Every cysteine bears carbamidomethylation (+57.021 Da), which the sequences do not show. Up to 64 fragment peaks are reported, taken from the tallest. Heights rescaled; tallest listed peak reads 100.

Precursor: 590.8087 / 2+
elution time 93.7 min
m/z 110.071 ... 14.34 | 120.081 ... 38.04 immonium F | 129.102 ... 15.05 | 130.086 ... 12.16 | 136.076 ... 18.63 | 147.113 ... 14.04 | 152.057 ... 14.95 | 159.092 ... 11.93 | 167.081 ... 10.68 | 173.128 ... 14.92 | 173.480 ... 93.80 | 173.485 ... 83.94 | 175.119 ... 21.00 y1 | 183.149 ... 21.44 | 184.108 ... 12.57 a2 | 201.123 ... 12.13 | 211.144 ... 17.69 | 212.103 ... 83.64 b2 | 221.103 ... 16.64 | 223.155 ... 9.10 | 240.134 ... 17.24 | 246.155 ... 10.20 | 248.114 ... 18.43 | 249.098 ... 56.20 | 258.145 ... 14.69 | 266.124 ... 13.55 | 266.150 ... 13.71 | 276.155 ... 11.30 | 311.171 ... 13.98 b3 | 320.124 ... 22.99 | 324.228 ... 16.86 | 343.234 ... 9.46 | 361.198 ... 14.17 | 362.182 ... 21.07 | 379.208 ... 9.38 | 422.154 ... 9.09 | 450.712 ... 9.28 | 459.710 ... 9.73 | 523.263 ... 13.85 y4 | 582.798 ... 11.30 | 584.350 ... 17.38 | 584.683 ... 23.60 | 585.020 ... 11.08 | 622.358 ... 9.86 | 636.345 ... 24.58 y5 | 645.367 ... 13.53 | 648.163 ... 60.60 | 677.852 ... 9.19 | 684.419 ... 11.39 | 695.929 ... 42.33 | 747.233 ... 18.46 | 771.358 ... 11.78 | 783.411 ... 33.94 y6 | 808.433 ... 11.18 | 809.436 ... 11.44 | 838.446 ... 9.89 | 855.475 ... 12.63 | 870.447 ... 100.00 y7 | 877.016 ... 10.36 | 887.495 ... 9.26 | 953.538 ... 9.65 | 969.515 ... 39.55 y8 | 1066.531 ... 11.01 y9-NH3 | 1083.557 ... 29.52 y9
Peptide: PNVSFLNFSR [very strong]
Molecular formula: C54H81N15O15
Theoretical neutral mass: 1179.6037 Da
Precursor mass error: -0.7 ppm
Share of listed intensity explained: 30%
Neutral mass: 1179.603 Da
Residues the ladder does not order: N7-S9

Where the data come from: Organism: Chlamydomonas reinhardtii. Digestion protease: trypsin. The peptide ions were fragmented by HCD; the mass spectrometer was Orbitrap Fusion.